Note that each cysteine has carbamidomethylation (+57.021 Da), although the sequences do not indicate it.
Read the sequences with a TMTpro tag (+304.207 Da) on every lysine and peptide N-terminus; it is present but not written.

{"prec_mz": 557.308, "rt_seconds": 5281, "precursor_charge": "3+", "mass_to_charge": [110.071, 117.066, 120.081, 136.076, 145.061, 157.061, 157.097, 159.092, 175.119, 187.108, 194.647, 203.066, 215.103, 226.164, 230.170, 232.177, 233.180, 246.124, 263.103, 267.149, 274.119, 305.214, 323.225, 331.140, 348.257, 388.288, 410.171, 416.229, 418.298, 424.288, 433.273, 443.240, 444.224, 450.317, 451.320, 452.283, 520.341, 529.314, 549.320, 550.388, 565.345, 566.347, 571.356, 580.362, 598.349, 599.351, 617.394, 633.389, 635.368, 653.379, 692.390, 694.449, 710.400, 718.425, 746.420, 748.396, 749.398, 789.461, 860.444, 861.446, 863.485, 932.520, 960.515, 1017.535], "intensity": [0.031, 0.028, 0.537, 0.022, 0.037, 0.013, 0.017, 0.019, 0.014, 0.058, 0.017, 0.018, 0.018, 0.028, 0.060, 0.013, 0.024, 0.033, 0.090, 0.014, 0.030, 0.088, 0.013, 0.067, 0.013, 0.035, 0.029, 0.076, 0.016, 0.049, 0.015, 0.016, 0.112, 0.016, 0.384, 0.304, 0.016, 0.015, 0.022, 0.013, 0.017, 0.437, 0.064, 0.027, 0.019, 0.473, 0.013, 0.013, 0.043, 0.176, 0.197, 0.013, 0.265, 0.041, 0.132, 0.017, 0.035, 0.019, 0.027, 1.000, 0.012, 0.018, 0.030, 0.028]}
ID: FFFDVGSN[Deamidated]K
Assignment confidence: 0.99
Modified residues: deamidation on N8; Calculated monoisotopic mass: 1668.9009 Da; Bonds covered: 8 of 8; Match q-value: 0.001; Neutral mass: 1668.902 Da; Residues the ladder does not order: none
Peaks accounted for: {"b4": 861.45, "F immonium": 120.08, "b2": 599.35, "y2": 566.35, "y1": 451.32, "b1": 452.28, "y4": 710.40, "y4-H2O": 692.39, "y3": 653.38, "b3": 746.42, "FD internal": 263.10, "cleaved tag": 305.21, "a2": 571.36, "DV-CO internal": 187.11, "a1": 424.29, "y3-H2O": 635.37, "a3": 718.43, "GS internal": 145.06, "b5": 960.52, "FFD internal": 410.17, "y1++": 226.16, "b6": 1017.54, "GS-CO internal": 117.07, "y2-NH3": 549.32, "SN[Deamidated] internal": 203.07, "DV internal": 215.10, "a5": 932.52, "VG internal": 157.10}

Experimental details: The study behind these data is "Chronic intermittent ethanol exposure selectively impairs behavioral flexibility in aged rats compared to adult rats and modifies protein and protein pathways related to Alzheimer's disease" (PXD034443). Source organism: Rattus norvegicus. Sample conditions: material: hippocampus; time: young adult (8 weeks old at start); tmt mix: ethanol gavage and water gavage rats; fraction: 14. Proteins were proteolysed with trypsin. Analysis was carried out on Q Exactive HF.